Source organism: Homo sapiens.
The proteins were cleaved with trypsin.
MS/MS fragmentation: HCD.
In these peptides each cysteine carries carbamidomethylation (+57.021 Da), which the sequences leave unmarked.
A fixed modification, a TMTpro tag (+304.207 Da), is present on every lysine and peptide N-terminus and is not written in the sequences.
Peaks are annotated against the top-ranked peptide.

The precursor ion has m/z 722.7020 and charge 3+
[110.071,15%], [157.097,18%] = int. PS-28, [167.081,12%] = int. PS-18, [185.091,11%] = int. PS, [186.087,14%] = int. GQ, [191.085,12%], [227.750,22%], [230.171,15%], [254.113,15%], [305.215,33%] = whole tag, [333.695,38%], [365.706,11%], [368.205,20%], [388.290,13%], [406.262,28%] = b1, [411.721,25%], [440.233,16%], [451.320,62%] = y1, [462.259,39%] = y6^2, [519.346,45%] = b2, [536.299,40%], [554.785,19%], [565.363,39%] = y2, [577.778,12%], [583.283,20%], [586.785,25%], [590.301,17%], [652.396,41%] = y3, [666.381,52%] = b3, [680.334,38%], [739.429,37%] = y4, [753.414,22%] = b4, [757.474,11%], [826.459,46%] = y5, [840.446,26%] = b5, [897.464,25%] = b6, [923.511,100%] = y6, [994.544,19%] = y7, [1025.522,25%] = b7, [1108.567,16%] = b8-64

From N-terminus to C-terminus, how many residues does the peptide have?
The peptide has 15 residues.

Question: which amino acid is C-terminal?
K, lysine.

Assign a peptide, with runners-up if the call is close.
TLM(ox)SSGQM(ox)APSSSNK (confidence 0.90)